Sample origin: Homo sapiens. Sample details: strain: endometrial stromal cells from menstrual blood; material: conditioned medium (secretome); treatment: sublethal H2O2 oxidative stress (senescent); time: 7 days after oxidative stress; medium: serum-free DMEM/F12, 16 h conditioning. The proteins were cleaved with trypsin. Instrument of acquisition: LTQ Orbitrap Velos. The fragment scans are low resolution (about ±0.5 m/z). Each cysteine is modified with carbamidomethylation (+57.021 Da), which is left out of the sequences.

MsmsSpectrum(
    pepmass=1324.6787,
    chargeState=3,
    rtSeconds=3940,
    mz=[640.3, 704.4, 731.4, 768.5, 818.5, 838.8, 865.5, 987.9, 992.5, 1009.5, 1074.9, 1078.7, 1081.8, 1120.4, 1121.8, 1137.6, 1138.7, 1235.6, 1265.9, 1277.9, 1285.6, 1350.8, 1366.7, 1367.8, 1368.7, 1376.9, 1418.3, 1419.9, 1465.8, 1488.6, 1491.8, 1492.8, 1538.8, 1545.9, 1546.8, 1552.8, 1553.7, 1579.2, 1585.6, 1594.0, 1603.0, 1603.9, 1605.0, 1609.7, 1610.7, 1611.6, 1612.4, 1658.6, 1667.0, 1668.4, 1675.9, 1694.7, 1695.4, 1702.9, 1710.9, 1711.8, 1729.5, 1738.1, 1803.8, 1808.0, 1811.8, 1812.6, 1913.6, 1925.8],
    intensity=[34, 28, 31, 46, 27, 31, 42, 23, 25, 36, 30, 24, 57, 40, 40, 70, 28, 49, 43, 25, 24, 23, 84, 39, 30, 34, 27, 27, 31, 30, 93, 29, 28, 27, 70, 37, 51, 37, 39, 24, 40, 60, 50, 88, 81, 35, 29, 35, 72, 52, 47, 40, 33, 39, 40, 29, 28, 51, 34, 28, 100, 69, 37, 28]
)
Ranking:
#1 DRNVVFSPYGVASVLAMLQLTTGGETQQQIQAAM[Oxidation]GFK - 99%
PTMs: oxidation on M34
Error: +5.6 ppm
Intensity explained: 49%
Taxon: Homo sapiens
Order not shown by the fragments: D1-F6, P8-Y9, G10-V14, L15-A16, M17-T21, G24-E25, Q29-I30, M34-F36
Fragment ions: 640.3 -> y6+, 731.4 -> b6+, 768.5 -> y7+, 818.5 -> b7+, 838.8 -> b16++, 992.5 -> y9-NH3+, 1009.5 -> y9+, 1078.7 -> b9+, 1137.6 -> y10+, 1138.7 -> y10+ isotope, 1265.9 -> y11+, 1366.7 -> y12+, 1367.8 -> y12+ isotope, 1418.3 -> b27++, 1491.8 -> b14+, 1492.8 -> b14+ isotope, 1552.8 -> y14+, 1594.0 -> b30-H2O++, 1603.0 -> b30++, 1609.7 -> y15+, 1610.7 -> y15+ isotope, 1667.0 -> b31++, 1675.9 -> b16+, 1710.9 -> y16+, 1711.8 -> y16+ isotope, 1738.1 -> b33++, 1811.8 -> y17+ or b34++, 1913.6 -> b36++